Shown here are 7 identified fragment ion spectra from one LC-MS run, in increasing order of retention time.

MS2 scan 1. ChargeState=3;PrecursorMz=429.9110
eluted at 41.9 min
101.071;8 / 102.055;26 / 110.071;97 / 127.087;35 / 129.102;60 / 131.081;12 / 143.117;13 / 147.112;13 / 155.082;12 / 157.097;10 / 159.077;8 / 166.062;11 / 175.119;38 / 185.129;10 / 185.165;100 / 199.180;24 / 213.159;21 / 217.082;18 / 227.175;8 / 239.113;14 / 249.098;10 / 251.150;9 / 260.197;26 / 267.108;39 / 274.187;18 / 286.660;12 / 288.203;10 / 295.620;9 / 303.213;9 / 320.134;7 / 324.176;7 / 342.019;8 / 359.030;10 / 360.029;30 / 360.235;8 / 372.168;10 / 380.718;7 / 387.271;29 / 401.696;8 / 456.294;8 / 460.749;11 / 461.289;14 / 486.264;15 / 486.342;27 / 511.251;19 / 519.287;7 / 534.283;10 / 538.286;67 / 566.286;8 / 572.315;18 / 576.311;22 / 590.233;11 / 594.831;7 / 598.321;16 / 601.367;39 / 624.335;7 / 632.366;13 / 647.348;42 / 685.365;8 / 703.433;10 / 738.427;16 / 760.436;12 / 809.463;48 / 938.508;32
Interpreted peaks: 175.119: y1 +R, 288.203: y2 +I, 387.271: y3 +V, 486.342: y4 +V, 601.367: y5 +D, 738.427: y6 +H, 809.463: y7 +A, 938.508: y8 +E, 538.286: y9++ +H, 594.831: y10++ +I, 213.159: b2 +VI, 401.696: b7++, 460.749: y8-H2O++, 185.165: a2, 239.113: int HE-CO, 249.098: int HE-H2O, 251.150: int IH, 267.108: int HE, 102.055: Imm-E, 110.071: Imm-H
Ranked matches:
  VIHEAHDVVIR (confident, 99%)
PTMs: none; Monoisotopic mass: 1286.7095 Da; Precursor error: +1.3 ppm; Cleavages seen: 10 of 10; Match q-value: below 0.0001

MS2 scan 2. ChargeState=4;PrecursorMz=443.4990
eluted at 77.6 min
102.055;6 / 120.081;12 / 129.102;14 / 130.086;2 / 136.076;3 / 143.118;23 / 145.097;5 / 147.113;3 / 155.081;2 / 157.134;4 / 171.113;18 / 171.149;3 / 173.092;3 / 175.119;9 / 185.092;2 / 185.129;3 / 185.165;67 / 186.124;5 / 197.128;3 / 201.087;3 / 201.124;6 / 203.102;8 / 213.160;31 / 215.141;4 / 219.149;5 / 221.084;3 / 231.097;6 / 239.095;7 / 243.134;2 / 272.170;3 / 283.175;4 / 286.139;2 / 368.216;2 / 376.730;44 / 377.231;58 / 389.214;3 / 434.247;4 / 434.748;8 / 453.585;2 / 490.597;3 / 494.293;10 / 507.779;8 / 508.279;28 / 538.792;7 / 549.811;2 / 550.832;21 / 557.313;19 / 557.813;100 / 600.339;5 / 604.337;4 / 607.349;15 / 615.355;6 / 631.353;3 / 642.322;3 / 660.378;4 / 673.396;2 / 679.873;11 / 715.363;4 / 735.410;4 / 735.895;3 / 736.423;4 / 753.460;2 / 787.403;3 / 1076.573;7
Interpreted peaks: 175.119: y1 +R, 389.214: y3 +VD, 604.337: y5 +SK, 1076.573: y9, 538.792: y9++, 631.353: y11++ +GK, 679.873: y12++ +P, 453.585: y12+++, 171.113: b2 +LG, 735.895: y13-NH3++, 143.118: a2, 102.055: Imm-E, 120.081: Imm-F
Ranked matches:
  LGIEPGKPFDISKVDR (fairly confident, 90%)
PTMs: none; Monoisotopic mass: 1769.9676 Da; Precursor error: -0.4 ppm; Cleavages seen: 7 of 15; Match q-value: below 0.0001; Protein: DUF1254 domain-containing protein (RL1151, Q1MK60)

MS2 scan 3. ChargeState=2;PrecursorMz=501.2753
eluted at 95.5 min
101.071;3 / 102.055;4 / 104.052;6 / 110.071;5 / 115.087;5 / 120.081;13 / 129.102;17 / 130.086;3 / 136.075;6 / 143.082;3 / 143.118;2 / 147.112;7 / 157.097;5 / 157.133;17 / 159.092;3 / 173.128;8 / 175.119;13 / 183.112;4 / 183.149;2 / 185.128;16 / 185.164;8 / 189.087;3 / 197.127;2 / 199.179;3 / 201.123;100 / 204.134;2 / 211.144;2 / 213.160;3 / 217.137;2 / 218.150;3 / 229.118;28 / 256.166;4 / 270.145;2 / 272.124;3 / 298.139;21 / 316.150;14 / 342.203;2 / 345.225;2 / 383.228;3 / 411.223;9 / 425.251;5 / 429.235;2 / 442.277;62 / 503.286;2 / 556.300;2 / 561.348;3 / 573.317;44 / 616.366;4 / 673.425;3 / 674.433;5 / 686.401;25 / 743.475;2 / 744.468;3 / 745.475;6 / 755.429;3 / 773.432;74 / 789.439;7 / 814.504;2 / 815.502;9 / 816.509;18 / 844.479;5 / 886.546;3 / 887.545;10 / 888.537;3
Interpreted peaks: 175.119: y1 +R, 345.225: y3 +AV, 442.277: y4 +P, 573.317: y5 +M, 686.401: y6 +L, 773.432: y7 +S, 229.118: b2 +DL, 316.150: b3 +S, 429.235: b4 +L, 425.251: y4-NH3, 755.429: y7-H2O, 298.139: b3-H2O, 411.223: b4-H2O, 201.123: a2, 104.052: Imm-M
Ranked matches:
  DLSLMPAVR (confident, 99%)
PTMs: none; Monoisotopic mass: 1000.5376 Da; Precursor error: -1.5 ppm; Cleavages seen: 6 of 8; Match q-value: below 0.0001; Protein: HTH cro/C1-type domain-containing protein (RL3948A, Q1MC92)

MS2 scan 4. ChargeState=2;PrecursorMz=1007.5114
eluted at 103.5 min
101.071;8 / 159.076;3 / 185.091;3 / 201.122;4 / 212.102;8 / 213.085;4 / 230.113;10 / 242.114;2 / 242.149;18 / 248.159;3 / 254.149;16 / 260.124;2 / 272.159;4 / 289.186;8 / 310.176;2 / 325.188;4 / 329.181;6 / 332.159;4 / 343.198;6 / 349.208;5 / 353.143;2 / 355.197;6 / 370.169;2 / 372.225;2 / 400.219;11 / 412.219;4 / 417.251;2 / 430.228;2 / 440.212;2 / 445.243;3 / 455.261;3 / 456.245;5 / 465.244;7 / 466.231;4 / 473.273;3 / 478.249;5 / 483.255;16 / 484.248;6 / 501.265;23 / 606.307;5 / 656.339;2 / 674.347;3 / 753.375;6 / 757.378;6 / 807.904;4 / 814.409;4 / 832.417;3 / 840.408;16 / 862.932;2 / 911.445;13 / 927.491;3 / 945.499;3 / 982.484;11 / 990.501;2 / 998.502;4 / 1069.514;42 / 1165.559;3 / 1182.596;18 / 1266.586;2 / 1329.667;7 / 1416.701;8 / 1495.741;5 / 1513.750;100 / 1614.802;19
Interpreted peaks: 248.159: y2 +TK, 349.208: y3 +T, 478.249: y4 +E, 606.307: y5 +Q, 753.375: y6 +F, 840.408: y7 +S, 911.445: y8 +A, 982.484: y9 +A, 1069.514: y10 +S, 1182.596: y11 +I, 1329.667: y12 +F, 1416.701: y13 +S, 1513.750: y14 +P, 757.378: y14++, 1614.802: y15 +T, 807.904: y15++, 159.076: b2 +AS, 272.159: b3 +L, 400.219: b4 +Q, 501.265: b5 +T, 832.417: b8 +PSF, 945.499: b9 +I, 1495.741: y14-H2O, 862.932: y16-H2O++, 254.149: b3-H2O, 483.255: b5-H2O, 814.409: b8-H2O, 927.491: b9-H2O, 372.225: a4, 473.273: a5, 998.502: prec-H2O++, 185.091: int PS, 201.122: int SL, 212.102: int QT-H2O, 230.113: int QT, 242.149: int LQ, 325.188: int LQT-H2O, 329.181: int SLQ, 332.159: int PSF, 343.198: int LQT, 430.228: int SLQT, 445.243: int PSFI, 101.071: Imm-Q
Ranked matches:
  ASLQTPSFISAASFQETTK (confident, 99%)
PTMs: none; Monoisotopic mass: 2013.0055 Da; Precursor error: +1.4 ppm; Cleavages seen: 16 of 18; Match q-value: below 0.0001

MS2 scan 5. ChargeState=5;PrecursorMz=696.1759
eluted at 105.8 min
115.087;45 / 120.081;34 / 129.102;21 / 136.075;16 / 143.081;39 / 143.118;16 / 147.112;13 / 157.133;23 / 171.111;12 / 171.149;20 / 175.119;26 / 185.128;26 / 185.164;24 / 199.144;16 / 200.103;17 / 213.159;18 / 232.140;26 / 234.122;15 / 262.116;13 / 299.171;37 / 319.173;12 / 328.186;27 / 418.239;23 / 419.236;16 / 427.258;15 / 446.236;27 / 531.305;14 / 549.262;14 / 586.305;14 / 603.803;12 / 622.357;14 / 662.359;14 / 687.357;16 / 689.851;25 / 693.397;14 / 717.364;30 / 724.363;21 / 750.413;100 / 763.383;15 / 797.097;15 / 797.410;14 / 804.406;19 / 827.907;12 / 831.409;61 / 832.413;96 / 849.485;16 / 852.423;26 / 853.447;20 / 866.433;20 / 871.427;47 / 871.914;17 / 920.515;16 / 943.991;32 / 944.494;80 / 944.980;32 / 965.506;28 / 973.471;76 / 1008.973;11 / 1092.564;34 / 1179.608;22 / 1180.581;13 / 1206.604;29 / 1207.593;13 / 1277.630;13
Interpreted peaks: 147.112: y1 +K, 622.357: y5, 693.397: y6 +A, 750.413: y7 +G, 849.485: y8 +V, 920.515: y9 +A, 687.357: b6, 586.305: b10++, 797.097: b21+++, 129.102: y1-H2O, 136.075: Imm-Y
Ranked matches:
  KAMENLLQKDPSINVIHTINEPAAVGAYQALK (fairly confident, 90%)
PTMs: none; Monoisotopic mass: 3475.8497 Da; Precursor error: -1.9 ppm; Cleavages seen: 9 of 31; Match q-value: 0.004
Looks chimeric with: IANFINGELWGR (2+), giving 175.119: y1, 185.128: b2, 232.140: y2, 299.171: b3, 531.305: y4, 717.364: y6, 831.409: y7, 944.494: y8

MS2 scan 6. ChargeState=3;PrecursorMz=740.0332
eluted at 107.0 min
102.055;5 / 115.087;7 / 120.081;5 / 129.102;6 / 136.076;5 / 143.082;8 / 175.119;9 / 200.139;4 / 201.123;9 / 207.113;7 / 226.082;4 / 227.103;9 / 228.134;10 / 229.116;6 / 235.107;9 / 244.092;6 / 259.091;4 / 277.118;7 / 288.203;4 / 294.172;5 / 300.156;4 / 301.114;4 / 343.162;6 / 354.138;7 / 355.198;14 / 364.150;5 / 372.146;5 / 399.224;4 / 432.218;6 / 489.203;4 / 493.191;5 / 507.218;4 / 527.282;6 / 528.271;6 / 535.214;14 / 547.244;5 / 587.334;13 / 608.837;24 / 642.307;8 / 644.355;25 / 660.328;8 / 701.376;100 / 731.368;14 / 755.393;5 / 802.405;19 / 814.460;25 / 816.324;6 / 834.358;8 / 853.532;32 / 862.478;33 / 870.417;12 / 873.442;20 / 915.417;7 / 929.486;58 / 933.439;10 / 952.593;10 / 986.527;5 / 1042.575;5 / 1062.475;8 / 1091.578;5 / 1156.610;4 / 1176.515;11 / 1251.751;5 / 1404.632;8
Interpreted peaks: 175.119: y1 +R, 288.203: y2 +I, 587.334: y5 +PAM, 294.172: y5++, 644.355: y6 +G, 701.376: y7 +G, 814.460: y8 +I, 929.486: y9 +D, 1042.575: y10 +I, 1156.610: y11 +N, 143.082: b2 +AA, 372.146: b5 +GGD, 535.214: b6 +Y, 834.358: b9 +PTT, 933.439: b10 +V, 1062.475: b11 +E, 1176.515: b12 +N, 1404.632: b14 +ID, 399.224: y8-NH3++, 354.138: b5-H2O, 915.417: b10-H2O, 115.087: a2, 507.218: a6, 200.139: int NI-CO, 201.123: int TV, 226.082: int EN-H2O, 228.134: int NI, 244.092: int EN, 300.156: int PTT, 301.114: int AGGD, 343.162: int VEN, 642.307: int PTTVEN, 102.055: Imm-E, 136.076: Imm-Y
Ranked matches:
  AAGGDYPTTVENIDIGGPAMIR (confident, 99%)
PTMs: none; Monoisotopic mass: 2217.0736 Da; Precursor error: +1.9 ppm; Cleavages seen: 14 of 21; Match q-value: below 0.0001
Looks chimeric with: SFEELAAAIDGAER (2+), giving 235.107: b2, 364.150: b3, 432.218: y4, 493.191: b4, 547.244: y5, 660.328: y6, 731.368: y7, 802.405: y8, 873.442: y9, 986.527: y10

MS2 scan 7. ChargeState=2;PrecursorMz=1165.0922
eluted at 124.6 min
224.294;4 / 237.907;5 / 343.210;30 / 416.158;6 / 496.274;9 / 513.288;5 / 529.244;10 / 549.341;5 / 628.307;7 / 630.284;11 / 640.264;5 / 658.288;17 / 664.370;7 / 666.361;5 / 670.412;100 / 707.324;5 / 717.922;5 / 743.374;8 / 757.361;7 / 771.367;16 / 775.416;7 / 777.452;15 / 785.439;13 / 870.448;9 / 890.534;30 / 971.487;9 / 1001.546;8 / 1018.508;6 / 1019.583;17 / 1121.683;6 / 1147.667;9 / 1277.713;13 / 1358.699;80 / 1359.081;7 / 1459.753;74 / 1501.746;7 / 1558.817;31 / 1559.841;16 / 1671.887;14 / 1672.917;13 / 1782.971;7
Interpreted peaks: 343.210: y3 +PAR, 775.416: y7, 1358.699: y13, 1459.753: y14 +T, 1558.817: y15 +V, 1671.887: y16 +L, 658.288: b6, 771.367: b7 +L, 870.448: b8 +V, 971.487: b9 +T, 640.264: b6-H2O, 743.374: a7, 416.158: int DGGW
Ranked matches:
  LEDGGWLVTPTNASLGFLDPAR (fairly confident, 90%)
PTMs: none; Monoisotopic mass: 2328.1750 Da; Precursor error: -2.2 ppm; Cleavages seen: 6 of 21; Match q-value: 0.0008

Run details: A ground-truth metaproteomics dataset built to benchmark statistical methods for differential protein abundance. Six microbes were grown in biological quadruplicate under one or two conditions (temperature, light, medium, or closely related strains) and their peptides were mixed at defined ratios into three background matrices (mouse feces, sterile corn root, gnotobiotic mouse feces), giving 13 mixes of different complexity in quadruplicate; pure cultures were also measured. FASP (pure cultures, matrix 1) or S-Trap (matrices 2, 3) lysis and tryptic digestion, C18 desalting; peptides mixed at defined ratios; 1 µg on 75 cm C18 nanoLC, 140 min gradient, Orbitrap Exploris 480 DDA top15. Digest: trypsin. These are HCD spectra acquired on Orbitrap Exploris 480.